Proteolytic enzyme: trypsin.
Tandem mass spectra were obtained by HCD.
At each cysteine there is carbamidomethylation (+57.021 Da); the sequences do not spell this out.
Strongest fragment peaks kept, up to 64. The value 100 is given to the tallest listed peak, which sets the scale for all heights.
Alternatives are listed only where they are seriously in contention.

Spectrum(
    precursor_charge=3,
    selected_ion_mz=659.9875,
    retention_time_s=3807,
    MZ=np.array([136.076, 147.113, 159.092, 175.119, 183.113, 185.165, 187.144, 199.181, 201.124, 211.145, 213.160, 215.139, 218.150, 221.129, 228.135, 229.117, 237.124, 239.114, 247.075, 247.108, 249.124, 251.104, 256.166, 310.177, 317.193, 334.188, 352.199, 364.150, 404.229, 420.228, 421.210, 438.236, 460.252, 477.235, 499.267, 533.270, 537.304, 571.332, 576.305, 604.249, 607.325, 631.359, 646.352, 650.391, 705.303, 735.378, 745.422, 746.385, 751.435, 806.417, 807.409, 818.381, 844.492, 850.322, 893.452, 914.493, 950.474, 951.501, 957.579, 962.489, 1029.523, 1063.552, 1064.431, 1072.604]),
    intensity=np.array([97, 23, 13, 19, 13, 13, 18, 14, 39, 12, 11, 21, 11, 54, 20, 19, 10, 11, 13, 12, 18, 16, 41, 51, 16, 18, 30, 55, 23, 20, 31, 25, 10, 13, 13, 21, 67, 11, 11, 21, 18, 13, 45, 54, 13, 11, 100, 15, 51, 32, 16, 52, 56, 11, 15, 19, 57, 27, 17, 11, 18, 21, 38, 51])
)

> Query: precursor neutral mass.
The m/z less the proton mass (1.00728), all multiplied by 3, is 1976.941 Da.

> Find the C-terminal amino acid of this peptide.
K (lysine).

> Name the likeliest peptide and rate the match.
ITHFGFDMDYTLVQYK, 0.99

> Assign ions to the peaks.
ion	m/z
imm Y	136.076
y1	147.113
a2	187.144
b2	215.139
y2	310.177
b3-H2O	334.188
b3	352.199
y3-H2O	420.228
y3-NH3	421.210
y3	438.236
b4	499.267
y4	537.304
y5	650.391
y6	751.435
b7	818.381
y7	914.493
y8	1029.523
Probably mixed in: TFDLVVLTDAAR, 2+, precursor 660.86. Ions: y1 175.119, b2 249.124, y3 317.193, b3 364.150, b4 477.235, y5 533.270, b5 576.305, y6 646.352, y7 745.422, y8 844.492, y9 957.579, y10 1072.604